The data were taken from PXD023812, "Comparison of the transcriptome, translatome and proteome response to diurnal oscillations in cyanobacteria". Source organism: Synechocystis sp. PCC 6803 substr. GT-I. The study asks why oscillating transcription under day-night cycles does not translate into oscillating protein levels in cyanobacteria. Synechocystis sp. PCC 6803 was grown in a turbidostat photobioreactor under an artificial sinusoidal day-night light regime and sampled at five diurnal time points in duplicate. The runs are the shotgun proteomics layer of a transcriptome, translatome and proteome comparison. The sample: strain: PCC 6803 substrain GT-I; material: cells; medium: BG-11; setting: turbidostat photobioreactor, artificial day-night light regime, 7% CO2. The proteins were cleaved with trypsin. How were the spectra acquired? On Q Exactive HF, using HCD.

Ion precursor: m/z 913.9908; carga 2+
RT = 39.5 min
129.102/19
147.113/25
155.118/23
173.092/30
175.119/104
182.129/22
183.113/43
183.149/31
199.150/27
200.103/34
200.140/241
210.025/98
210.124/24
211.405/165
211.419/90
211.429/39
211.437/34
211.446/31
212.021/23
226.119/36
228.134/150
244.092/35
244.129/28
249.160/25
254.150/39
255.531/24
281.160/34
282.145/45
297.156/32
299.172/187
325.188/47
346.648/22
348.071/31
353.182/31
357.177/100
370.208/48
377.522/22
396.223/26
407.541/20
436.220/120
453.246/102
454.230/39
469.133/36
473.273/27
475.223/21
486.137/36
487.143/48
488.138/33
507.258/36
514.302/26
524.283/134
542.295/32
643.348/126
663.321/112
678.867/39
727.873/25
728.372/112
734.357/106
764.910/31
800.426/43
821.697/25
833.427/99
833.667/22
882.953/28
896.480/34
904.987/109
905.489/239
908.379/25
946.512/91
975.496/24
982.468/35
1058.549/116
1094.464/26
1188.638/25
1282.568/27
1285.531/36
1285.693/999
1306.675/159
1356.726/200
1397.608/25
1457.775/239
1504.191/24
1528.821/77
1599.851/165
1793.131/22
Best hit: QVAATAPELLVAHSYTR (99%)
Mods: none
Calculated monoisotopic mass: 1825.9686 Da
Cleavages seen: 11 of 16
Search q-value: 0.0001
Measured neutral mass: 1825.967 Da
Peak assignments: 173.092 is internal AT, 175.119 is y1, 200.140 is a2, 210.124 is b2-H2O, 226.119 is internal AAT-H2O, 228.134 is b2, 244.129 is internal AAT, 281.160 is b3-H2O, 282.145 is b3-NH3, 299.172 is b3, 353.182 is b4-NH3, 370.208 is b4, 453.246 is b5-H2O, 454.230 is b5-NH3, 514.302 is a6, 524.283 is b6-H2O, 542.295 is b6, 643.348 is y11^2, 663.321 is y5, 678.867 is y12^2, 734.357 is y6, 764.910 is y14^2, 800.426 is y15^2, 833.427 is y7, 904.987 is p-H2O^2, 946.512 is y8, 1188.638 is y10, 1285.693 is y11, 1356.726 is y12, 1457.775 is y13, 1528.821 is y14, 1599.851 is y15